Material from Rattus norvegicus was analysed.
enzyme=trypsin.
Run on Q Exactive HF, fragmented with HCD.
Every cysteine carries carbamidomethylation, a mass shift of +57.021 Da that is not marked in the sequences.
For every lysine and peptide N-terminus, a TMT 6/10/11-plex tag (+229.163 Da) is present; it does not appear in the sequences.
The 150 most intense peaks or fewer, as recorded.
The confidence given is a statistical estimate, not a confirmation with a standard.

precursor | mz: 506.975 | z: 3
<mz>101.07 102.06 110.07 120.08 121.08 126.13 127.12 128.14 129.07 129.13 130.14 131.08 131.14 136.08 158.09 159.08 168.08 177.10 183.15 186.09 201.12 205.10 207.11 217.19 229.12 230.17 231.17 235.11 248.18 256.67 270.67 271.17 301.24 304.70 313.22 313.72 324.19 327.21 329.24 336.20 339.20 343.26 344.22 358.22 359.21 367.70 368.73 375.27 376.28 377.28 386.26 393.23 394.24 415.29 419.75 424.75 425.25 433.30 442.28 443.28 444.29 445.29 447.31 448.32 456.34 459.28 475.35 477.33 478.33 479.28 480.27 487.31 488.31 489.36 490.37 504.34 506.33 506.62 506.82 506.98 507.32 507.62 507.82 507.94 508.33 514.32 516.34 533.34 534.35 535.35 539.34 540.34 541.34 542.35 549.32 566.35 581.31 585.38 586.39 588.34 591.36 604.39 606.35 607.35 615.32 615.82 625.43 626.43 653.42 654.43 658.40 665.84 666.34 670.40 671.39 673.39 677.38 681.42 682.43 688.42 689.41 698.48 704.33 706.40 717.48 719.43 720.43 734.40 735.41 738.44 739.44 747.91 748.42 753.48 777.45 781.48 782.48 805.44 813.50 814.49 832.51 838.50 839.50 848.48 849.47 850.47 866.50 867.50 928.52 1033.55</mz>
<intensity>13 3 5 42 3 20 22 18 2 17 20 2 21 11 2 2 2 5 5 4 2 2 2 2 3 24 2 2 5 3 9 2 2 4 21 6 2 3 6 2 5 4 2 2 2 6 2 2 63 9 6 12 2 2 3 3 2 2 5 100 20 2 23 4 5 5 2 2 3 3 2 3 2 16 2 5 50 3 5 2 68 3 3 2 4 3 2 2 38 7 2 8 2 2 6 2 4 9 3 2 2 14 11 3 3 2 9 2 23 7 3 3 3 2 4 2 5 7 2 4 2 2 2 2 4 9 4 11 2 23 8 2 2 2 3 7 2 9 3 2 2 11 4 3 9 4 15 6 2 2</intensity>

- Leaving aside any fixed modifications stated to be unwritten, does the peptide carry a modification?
  None to report.

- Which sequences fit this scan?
  VNPIQGFSAK - 99%

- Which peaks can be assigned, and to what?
  101.07: Imm-Q, 120.08: Imm-F, 121.08: Imm-F 13C, 126.13: reporter ion, 127.12: reporter ion, 128.14: reporter ion, 129.13: reporter ion, 130.14: reporter ion, 131.08: internal-SA-CO, 131.14: reporter ion, 158.09: internal-QG-CO, 159.08: internal-SA, 177.10: internal-GF-CO, 186.09: internal-QG, 205.10: internal-GF, 207.11: internal-FS-CO, 230.17: tag ion, 231.17: tag ion 13C, 235.11: internal-FS, 301.24: a1, 329.24: b1, 376.28: y1, 377.28: y1 13C, 415.29: a2, 424.75: y6-H2O++, 425.25: y6-H2O++ 13C, 443.28: b2, 444.29: b2 13C, 445.29: b2 13C2, 447.31: y2, 448.32: y2 13C, 506.98: p+++, 516.34: y3-H2O, 534.35: y3, 535.35: y3 13C, 540.34: b3, 541.34: b3 13C, 625.43: a4, 626.43: a4 13C, 653.42: b4, 654.43: b4 13C, 681.42: y4, 738.44: y5, 739.44: y5 13C, 781.48: b5, 782.48: b5 13C, 838.50: b6, 839.50: b6 13C, 848.48: y6-H2O, 849.47: y6-NH3, 850.47: y6-NH3 13C, 866.50: y6, 867.50: y6 13C

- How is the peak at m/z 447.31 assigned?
  The ion y2 gives the peak at m/z 447.31; it corresponds to the last 2 residues (AK), charge 1+.